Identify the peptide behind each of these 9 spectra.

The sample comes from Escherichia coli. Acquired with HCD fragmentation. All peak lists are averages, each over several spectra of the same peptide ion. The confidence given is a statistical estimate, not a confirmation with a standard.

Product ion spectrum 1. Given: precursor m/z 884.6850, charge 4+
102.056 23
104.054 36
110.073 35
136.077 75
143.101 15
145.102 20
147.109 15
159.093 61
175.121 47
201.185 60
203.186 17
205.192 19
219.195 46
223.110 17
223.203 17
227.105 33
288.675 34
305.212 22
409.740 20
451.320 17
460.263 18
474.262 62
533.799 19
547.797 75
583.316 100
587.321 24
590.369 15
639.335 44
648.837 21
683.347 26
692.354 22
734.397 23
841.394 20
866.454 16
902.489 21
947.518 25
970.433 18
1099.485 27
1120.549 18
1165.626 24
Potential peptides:
1. (itraq8)-RDLEEFAMSYEESLK(itraq8)EESDSVFMR | 99%
Peak annotations: 583.32 b_7(2+), 136.08 imm Y, 547.80 b_6(2+), 474.26 b_5(2+), 175.12 y_1, 639.34 y_5, 104.05 imm M, 288.68 b_2(2+), 1099.49 y_9, 683.35 b_9-H2O(2+), 947.52 b_5, 1165.63 b_7, 102.06 imm E, 305.21 whole tag, 692.35 b_9(2+), 648.84 b_8(2+), 409.74 b_4(2+), 841.39 y_7, 1120.55 y_16(2+), 970.43 y_8, 866.45 y_12(2+)

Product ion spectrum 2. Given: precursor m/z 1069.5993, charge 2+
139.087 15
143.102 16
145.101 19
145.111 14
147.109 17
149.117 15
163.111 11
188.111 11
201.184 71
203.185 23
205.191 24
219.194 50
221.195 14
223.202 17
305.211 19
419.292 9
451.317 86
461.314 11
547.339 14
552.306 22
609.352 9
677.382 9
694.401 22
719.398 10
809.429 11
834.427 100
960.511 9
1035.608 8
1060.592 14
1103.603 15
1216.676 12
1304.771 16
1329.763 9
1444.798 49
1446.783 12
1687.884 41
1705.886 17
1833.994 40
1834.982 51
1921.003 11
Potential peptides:
1. (itraq8)-REEDGIVLIDQDK(itraq8) | 99%
Peak annotations: 834.43 b_4, 451.32 y_1, 1444.80 b_10, 1687.88 b_12, 552.31 b_7(2+), 694.40 y_3, 305.21 whole tag, 1304.77 y_9, 1103.60 b_7, 1060.59 parent-H2O(2+), 1216.68 b_8, 809.43 y_4, 461.31 b_1, 719.40 b_3, 677.38 y_3-NH3, 1329.76 b_9, 1035.61 y_6

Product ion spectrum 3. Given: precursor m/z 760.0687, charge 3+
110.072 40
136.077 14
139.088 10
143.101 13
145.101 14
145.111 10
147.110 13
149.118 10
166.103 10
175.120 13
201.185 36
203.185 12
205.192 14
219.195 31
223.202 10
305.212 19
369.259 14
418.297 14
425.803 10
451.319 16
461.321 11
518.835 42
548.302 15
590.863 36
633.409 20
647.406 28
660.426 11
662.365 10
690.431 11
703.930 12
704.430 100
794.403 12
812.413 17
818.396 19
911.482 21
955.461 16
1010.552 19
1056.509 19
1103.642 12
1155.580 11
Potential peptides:
1. (itraq8)-QDYTVVIVTHNMQQAAR | 99%
Peak annotations: 110.07 imm H, 911.48 b_5, 818.40 y_7, 1056.51 y_9, 305.21 whole tag, 1010.55 b_6, 812.41 b_4, 955.46 y_8, 548.30 b_2, 136.08 imm Y, 175.12 y_1, 794.40 b_4-H2O, 1155.58 y_10

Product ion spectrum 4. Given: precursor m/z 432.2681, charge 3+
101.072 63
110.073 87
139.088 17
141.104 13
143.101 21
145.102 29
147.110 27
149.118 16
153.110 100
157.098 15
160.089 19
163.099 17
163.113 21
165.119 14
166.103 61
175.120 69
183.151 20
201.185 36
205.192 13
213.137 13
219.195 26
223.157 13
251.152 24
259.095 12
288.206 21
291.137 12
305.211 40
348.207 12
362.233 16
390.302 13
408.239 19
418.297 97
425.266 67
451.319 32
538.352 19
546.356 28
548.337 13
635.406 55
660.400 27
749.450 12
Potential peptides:
1. (itraq8)-LQNPIHLR | 99%
Peak annotations: 418.30 b_1, 110.07 imm H, 175.12 y_1, 425.27 y_3, 101.07 imm Q, 635.41 y_5, 305.21 whole tag, 546.36 b_2, 660.40 b_3, 251.15 int(IH), 288.21 y_2, 408.24 y_3-NH3, 538.35 y_4, 390.30 a_1, 213.14 y_3(2+), 223.16 int(IH-CO), 749.45 y_6, 348.21 int(PIH)

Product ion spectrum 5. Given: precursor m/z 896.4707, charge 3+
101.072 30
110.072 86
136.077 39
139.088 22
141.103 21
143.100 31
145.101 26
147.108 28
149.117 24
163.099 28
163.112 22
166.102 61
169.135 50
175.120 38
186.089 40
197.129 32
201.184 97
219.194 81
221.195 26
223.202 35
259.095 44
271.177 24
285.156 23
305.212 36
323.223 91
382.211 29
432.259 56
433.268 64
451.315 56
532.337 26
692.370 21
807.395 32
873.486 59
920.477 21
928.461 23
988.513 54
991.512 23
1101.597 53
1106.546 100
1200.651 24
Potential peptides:
1. (itraq8)-QVC(cam)N(deam)LADPVGQVIDGGVLDSGLR | 99%
Peak annotations: 1106.55 b_7, 433.27 b_1, 873.49 y_9, 432.26 y_4, 988.51 y_10, 1101.60 y_11, 175.12 y_1, 305.21 whole tag, 807.40 b_4, 101.07 imm Q, 382.21 int(PVGQ), 532.34 b_2, 1200.65 y_12, 271.18 y_2-NH3, 991.51 b_6, 285.16 int(VGQ), 920.48 b_5, 692.37 b_3

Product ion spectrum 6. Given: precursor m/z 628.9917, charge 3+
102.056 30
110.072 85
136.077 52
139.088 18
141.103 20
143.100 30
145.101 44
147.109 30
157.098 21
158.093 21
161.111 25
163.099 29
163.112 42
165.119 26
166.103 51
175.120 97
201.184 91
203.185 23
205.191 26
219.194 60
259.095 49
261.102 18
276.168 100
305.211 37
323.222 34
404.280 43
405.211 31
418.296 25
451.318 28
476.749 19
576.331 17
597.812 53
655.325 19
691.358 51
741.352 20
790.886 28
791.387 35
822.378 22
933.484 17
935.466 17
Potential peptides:
1. (itraq8)-VGDDIEIYRDETR | 99%
Peak annotations: 276.17 y_2, 175.12 y_1, 597.81 y_9(2+), 136.08 imm Y, 691.36 b_4, 404.28 b_1, 305.21 whole tag, 405.21 y_3, 102.06 imm E, 822.38 y_6-NH3, 158.09 y_1-NH3, 741.35 y_12(2+), 476.75 y_7(2+), 655.33 y_10(2+), 935.47 y_7-NH3, 576.33 b_3, 933.48 b_6

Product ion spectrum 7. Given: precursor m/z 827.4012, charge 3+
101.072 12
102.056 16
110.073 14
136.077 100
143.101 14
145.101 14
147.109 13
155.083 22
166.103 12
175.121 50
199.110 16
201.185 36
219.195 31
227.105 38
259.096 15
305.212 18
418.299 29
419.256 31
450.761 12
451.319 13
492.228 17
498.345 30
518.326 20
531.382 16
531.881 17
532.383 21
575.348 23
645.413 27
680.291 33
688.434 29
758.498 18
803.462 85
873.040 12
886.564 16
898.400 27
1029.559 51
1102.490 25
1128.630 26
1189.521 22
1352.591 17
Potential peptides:
1. (itraq8)-NVGIDPEVYSGFAFGMGMER | 99%
Peak annotations: 136.08 imm Y, 803.46 b_5, 1029.56 b_7, 175.12 y_1, 227.11 int(PE), 680.29 y_6, 419.26 b_1, 688.43 b_4, 898.40 y_8, 1128.63 b_8, 1102.49 y_10, 575.35 b_3, 1189.52 y_11, 518.33 b_2, 305.21 whole tag, 1352.59 y_12, 492.23 y_4, 199.11 int(PE-CO), 102.06 imm E

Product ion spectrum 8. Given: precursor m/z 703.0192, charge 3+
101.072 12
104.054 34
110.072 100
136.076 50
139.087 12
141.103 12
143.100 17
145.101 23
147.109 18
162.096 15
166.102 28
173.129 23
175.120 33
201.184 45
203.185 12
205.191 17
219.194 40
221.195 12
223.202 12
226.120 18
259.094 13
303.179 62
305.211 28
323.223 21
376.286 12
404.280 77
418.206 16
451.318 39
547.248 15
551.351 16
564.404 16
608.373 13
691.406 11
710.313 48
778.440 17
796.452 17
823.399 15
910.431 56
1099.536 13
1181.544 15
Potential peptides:
1. (itraq8)-VFGTSMNGVSIYQ(deam)DGAR | 95%
2. (itraq8)-VFGTSMN(deam)GVSIYQDGAR | 5%
Positional isomers that this scan does not fully resolve.
Peak annotations, taking the likeliest candidate: 404.28 b_1, 303.18 y_3, 910.43 y_8, 136.08 imm Y, 710.31 y_6, 104.05 imm M, 175.12 y_1, 305.21 whole tag, 778.44 b_5-H2O, 796.45 b_5, 551.35 b_2, 418.21 y_4, 823.40 y_7, 547.25 y_5, 608.37 b_3, 376.29 a_1, 691.41 b_4-H2O

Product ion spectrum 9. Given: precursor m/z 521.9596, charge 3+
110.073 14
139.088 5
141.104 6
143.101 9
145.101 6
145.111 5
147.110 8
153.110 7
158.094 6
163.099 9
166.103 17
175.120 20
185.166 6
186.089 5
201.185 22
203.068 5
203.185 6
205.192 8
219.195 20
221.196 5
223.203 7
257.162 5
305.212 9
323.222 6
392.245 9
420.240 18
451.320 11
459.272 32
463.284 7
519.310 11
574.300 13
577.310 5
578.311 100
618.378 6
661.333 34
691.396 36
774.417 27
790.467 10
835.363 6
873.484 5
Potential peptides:
1. (itraq8)-SADIVLSDANVR | 99%
Peak annotations: 578.31 b_3, 691.40 b_4, 661.33 y_6, 459.27 y_4, 774.42 y_7, 175.12 y_1, 574.30 y_5, 790.47 b_5, 305.21 whole tag, 392.25 b_1, 463.28 b_2, 158.09 y_1-NH3, 186.09 int(AN), 873.48 y_8, 203.07 int(SD), 257.16 y_2-NH3